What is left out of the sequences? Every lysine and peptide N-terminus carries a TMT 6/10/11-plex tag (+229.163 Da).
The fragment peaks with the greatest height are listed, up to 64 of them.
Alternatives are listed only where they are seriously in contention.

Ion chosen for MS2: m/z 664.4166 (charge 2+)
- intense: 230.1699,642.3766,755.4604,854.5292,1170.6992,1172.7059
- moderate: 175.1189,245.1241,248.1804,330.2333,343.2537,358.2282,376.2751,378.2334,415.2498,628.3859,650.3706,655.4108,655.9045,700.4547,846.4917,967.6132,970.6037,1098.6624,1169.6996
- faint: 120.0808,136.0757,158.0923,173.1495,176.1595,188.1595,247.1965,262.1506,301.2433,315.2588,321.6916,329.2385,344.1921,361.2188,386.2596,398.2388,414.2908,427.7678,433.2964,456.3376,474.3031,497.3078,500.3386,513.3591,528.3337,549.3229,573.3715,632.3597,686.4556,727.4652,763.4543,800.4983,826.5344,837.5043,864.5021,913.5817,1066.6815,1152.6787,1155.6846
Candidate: QGLNLVLVSR
Confidence: firm
Formula: C56[13C]4H107N16[15N]O16
Calculated monoisotopic mass: 1326.8186 Da
Bond coverage: 9 of 9
Measured neutral mass: 1326.819 Da
Ion assignments:
- y1-17, 158.0923
- y1, 175.1189
- cleaved tag, 230.1699
- y2-17, 245.1241
- y2, 262.1506
- a1, 330.2333
- y3-17, 344.1921
- b1, 358.2282
- y3, 361.2188
- internal GLNL, 398.2388
- b2, 415.2498
- y4, 474.3031
- a3, 500.3386
- b3, 528.3337
- y5, 573.3715
- b4, 642.3766
- prec-18(2+), 655.4108
- prec-17(2+), 655.9045
- y6, 686.4556
- a5, 727.4652
- b5, 755.4604
- y7, 800.4983
- a6, 826.5344
- b6-17, 837.5043
- b6, 854.5292
- y8, 913.5817
- b7, 967.6132
- y9, 970.6037
- b8, 1066.6815

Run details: Derived from Drosophila melanogaster. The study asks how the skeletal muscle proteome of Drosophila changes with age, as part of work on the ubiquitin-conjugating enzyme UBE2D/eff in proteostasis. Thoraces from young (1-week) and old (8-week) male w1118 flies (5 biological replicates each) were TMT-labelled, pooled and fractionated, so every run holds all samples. Sample details: run type: fraction series; strain: w1118; material: thorax (skeletal muscle), male; mixed conditions: age 1 week and 8 weeks; fraction: 6. The proteins underwent trypsin digestion. The fragmentation method was HCD, and the measurements were made on Orbitrap Fusion.